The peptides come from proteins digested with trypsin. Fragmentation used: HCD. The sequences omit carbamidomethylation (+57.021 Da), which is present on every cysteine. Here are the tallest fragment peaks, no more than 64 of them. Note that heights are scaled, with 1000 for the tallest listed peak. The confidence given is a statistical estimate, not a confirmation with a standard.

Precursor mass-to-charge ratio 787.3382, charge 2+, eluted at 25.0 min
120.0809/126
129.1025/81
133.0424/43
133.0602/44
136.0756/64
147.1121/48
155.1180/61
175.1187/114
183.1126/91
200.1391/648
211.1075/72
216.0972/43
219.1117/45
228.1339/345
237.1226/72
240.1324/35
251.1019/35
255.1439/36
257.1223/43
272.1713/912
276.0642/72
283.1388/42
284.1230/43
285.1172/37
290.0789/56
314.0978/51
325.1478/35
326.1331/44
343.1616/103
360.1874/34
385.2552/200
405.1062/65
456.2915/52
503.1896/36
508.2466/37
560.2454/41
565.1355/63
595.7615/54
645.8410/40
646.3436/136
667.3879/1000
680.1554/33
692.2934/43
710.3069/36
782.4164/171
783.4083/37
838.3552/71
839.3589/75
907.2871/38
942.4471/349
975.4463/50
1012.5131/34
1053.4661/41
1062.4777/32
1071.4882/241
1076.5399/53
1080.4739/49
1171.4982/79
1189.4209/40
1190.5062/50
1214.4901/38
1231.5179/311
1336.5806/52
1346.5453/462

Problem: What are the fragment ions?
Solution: 133.0424 = imm(C(cam)); 175.1187 = y1; 200.1391 = a2; 211.1075 = b2-NH3; 228.1339 = b2; 255.1439 = y2-NH3; 272.1713 = y2; 276.0642 = int DC; 283.1388 = int PNA; 290.0789 = int CE; 325.1478 = b3-H2O; 326.1331 = b3-NH3; 343.1616 = b3; 385.2552 = y3; 405.1062 = int DCE; 456.2915 = y4; 503.1896 = b4; 565.1355 = int DCEC; 667.3879 = y6; 782.4164 = y7; 907.2871 = b7; 942.4471 = y8; 1071.4882 = y9; 1189.4209 = b10; 1214.4901 = y10-NH3; 1231.5179 = y10; 1346.5453 = y11

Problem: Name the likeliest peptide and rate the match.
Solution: NLDCECDPNAIPR, 99%

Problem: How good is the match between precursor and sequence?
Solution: The calculated value is m/z 787.3403, and the resulting error is -2.7 ppm.

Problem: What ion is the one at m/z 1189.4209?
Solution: m/z 1189.4209 corresponds to b10, i.e. the first 10 residues (NLDCECDPNA), charge 1+.

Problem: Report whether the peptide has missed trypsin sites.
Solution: No site was missed.